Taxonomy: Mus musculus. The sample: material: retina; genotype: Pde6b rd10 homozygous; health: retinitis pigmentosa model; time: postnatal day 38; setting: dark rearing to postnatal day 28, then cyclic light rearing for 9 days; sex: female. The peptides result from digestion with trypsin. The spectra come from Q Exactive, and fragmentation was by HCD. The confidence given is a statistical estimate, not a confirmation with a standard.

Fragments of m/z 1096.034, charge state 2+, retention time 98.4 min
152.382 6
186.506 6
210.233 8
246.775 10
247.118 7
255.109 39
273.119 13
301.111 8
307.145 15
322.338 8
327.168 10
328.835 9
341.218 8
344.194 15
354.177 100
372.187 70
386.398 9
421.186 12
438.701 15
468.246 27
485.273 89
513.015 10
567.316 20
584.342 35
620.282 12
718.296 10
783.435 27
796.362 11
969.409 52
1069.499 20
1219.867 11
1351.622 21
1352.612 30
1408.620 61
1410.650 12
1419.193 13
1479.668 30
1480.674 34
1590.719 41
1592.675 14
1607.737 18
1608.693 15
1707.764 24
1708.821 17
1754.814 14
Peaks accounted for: 307.145 is y2, 421.186 is y3, 620.282 is y5, 969.409 is y8, 1408.620 is y12, 1479.668 is y13, 1607.737 is y14, 273.119 is b3, 372.187 is b4, 485.273 is b5, 584.342 is b6, 783.435 is b8, 255.109 is b3-H2O, 354.177 is b4-H2O, 344.194 is a4, 341.218 is int. LVQ, 1480.674 is y13 13C
Candidate: (cam)-AGSVLVQAGPWVGYEQANC(cam)K (60%)
Precursor neutral mass: 2190.053 Da